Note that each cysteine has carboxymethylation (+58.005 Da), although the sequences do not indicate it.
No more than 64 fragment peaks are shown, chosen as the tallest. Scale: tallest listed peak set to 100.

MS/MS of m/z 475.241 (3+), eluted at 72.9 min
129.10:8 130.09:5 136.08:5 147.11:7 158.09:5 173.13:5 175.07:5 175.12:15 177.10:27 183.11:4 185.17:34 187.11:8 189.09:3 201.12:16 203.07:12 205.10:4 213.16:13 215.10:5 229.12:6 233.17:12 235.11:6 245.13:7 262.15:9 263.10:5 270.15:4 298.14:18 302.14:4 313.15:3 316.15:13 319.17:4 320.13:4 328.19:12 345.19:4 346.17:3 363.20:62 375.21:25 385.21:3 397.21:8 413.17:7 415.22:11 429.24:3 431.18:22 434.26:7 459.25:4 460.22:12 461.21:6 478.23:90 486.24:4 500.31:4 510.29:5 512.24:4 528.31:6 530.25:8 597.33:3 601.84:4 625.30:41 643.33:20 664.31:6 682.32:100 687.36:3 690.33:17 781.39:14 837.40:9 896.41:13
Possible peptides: {"LVDSLDVGFDTSR": "99%"}
Modified residues: none; Molecular formula: C61H98N16O23; Calculated mass: 1422.6991 Da; Explained intensity: 82%; Cleavages seen: 11 of 12; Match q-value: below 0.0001; Order not shown by the fragments: L1-V2
Peak assignments:
175.12	y(1)
262.15	y(2)
363.20	y(3)
478.23	y(4)
625.30	y(5)
313.15	y(5)²⁺
682.32	y(6)
781.39	y(7)
896.41	y(8)
213.16	b(2)
328.19	b(3)
415.22	b(4)
528.31	b(5)
643.33	b(6)
158.09	y(1)-NH3
245.13	y(2)-NH3
345.19	y(3)-H2O
346.17	y(3)-NH3
460.22	y(4)-H2O
664.31	y(6)-H2O
397.21	b(4)-H2O
510.29	b(5)-H2O
185.17	a(2)
500.31	a(5)
173.13	internal SL-CO
175.07	internal DS-CO
177.10	internal GF-CO
183.11	internal SL-H2O
187.11	internal VD-CO
189.09	internal TS
201.12	internal SL
203.07	internal DS
205.10	internal GF
215.10	internal VD
229.12	internal LD
235.11	internal FD-CO
263.10	internal FD
298.14	internal DSL-H2O
302.14	internal VDS
316.15	internal DSL
320.13	internal GFD
385.21	internal LDVG
431.18	internal DSLD

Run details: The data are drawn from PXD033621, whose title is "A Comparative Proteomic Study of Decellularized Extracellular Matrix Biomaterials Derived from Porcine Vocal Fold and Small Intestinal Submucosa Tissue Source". Species sampled: Sus scrofa. Recorded for this sample: material: vocal fold; treatment: decellularized. Proteolytic enzyme: trypsin. Instrument of acquisition: Orbitrap Fusion.